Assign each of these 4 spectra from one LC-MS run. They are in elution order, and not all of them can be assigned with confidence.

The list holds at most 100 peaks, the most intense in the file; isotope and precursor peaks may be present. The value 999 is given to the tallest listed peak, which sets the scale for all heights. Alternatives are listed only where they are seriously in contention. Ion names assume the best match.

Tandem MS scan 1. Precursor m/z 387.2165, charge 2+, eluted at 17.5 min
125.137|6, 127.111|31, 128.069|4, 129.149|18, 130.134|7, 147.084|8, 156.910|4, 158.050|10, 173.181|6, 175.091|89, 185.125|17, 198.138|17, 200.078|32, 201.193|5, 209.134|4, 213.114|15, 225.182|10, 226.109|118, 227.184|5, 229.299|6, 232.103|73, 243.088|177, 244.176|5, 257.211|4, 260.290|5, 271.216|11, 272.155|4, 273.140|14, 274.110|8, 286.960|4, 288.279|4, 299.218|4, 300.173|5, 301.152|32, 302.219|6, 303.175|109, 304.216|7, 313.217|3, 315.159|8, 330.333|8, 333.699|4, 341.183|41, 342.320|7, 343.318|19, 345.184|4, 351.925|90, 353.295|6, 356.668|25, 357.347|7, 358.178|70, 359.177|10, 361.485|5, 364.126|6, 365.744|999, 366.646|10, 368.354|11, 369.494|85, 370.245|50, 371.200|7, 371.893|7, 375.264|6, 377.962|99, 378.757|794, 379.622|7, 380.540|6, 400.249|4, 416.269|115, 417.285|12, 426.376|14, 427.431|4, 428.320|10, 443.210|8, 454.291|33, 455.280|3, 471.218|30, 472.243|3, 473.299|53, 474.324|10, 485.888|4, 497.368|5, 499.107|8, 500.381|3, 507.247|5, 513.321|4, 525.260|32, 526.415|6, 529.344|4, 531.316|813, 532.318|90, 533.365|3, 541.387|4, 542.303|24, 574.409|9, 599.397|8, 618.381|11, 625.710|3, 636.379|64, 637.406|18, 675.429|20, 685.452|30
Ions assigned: 301.152 b3; 303.175 y2; 358.178 b4; 359.177 b4 isotope; 416.269 y3; 455.280 y4-H2O; 473.299 y4
Top hit: QATGLQR (confidence 60%)

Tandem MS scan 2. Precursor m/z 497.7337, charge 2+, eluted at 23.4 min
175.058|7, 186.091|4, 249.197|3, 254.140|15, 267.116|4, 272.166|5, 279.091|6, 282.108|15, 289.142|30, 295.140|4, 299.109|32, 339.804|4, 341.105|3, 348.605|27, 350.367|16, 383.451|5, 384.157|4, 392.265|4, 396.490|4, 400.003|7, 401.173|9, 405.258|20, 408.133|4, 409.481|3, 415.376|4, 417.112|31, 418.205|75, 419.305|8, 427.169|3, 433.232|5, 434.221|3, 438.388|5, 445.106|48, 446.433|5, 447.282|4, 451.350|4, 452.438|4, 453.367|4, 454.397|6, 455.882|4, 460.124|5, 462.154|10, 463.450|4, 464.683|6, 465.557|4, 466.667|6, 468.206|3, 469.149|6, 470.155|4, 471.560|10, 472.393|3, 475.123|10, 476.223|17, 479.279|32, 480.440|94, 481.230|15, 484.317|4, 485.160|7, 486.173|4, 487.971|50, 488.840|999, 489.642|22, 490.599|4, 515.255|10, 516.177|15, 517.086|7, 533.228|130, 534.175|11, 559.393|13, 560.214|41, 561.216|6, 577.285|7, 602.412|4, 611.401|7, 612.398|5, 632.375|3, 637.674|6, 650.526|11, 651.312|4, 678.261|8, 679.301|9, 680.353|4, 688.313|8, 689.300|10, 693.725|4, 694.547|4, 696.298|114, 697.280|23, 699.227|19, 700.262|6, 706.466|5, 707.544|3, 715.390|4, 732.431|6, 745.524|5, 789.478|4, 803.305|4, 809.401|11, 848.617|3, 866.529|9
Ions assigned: 186.091 b2; 267.116 y4^2; 401.173 y3-NH3; 418.205 y3; 533.228 y4; 560.214 b5-NH3; 561.216 b5-NH3 isotope; 678.261 y5-H2O; 688.313 b6-H2O; 689.300 b6-NH3; 696.298 y5; 803.305 b7-NH3; 809.401 y6
Top hit: QGIYDENR (confidence 99%)

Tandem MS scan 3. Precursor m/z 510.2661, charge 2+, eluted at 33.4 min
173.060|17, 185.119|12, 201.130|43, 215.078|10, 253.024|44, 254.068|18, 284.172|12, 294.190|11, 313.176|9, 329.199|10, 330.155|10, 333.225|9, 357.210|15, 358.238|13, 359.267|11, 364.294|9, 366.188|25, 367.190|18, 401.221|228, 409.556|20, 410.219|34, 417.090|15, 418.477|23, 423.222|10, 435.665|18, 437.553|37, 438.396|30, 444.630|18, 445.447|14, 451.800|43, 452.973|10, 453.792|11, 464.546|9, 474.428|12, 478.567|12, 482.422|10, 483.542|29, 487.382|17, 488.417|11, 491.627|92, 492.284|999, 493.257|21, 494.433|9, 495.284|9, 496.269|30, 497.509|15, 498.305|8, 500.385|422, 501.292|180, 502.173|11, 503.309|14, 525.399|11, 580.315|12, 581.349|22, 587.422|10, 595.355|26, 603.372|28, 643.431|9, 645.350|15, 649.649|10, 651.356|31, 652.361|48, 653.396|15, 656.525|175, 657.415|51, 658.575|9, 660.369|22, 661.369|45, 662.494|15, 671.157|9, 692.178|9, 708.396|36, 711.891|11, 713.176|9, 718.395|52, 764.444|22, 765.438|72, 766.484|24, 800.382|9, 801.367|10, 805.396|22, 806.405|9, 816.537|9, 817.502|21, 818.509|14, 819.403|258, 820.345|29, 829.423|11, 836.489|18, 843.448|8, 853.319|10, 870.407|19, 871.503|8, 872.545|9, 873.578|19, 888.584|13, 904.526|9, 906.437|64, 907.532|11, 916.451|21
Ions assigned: 201.130 b2; 284.172 b3-H2O; 359.267 y3; 401.221 y7-H2O^2; 410.219 y7^2; 801.367 y7-H2O; 819.403 y7; 906.437 y8
Top hit: LSTDEDLVK (confidence 55%)

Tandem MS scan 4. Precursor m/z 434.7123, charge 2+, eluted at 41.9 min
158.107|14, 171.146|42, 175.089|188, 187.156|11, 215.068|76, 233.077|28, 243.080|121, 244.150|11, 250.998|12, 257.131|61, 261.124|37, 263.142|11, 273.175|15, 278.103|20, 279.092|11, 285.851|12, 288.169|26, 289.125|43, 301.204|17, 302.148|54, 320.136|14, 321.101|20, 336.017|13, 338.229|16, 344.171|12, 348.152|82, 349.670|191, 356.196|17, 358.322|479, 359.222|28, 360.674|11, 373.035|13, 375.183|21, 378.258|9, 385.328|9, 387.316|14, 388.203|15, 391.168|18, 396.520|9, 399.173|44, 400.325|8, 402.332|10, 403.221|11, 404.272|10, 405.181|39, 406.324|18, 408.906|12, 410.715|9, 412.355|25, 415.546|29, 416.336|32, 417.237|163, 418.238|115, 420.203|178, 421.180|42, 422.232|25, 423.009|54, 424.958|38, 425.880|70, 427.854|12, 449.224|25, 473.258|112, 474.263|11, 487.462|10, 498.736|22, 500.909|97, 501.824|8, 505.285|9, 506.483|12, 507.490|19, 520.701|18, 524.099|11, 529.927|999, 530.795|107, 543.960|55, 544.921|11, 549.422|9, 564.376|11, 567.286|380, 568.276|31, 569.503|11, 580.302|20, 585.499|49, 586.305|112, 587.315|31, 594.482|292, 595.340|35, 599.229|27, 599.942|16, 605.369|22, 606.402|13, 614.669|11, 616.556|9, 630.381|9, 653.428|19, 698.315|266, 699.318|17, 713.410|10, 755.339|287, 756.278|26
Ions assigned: 302.148 b3; 349.670 y5^2; 420.203 y3; 449.224 b4; 567.286 y4; 698.315 y5; 699.318 y5 isotope; 755.339 y6
Top hit: IGMFMNR (confidence 70%)

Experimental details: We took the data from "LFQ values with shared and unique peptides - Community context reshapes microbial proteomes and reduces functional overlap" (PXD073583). Synthetic consortia of gut-derived bacteria were grown as single cultures, pairwise cultures and four-member communities in YCFA medium with wheat straw fiber or fructose as the carbon source. Proteomes of cell pellets and supernatants were profiled to test how community partners, versus carbon source, shape each species' protein abundance and functional overlap. Conditions of this sample: medium: YCFA medium. Digestion enzyme: trypsin. How were the ions fragmented? By CID.